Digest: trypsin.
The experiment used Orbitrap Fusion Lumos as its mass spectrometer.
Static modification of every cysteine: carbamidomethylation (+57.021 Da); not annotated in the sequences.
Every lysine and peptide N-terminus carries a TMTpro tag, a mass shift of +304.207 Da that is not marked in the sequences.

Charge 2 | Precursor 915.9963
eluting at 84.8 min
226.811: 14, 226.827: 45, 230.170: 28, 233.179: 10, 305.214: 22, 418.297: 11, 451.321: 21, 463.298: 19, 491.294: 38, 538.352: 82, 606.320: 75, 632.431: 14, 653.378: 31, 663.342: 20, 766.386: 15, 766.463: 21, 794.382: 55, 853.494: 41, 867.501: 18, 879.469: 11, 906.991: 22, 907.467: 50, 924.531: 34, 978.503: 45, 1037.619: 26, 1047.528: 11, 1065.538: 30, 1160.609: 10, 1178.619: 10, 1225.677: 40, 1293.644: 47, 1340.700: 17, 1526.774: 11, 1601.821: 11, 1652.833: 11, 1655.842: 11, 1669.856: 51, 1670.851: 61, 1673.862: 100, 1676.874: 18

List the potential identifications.
- WDGMLASLDSK, 0.99

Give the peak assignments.
451.321 y1 +K
538.352 y2 +S
653.378 y3 +D
766.463 y4 +L
853.494 y5 +S
924.531 y6 +A
1037.619 y7 +L
1225.677 y9 +GM
1340.700 y10 +D
491.294 b1 +W
606.320 b2 +D
663.342 b3 +G
794.382 b4 +M
907.467 b5 +L
978.503 b6 +A
1065.538 b7 +S
1178.619 b8 +L
1293.644 b9 +D
1047.528 b7-18
1160.609 b8-18
463.298 a1
766.386 a4
879.469 a5
906.991 p-18(2+)
305.214 cleaved tag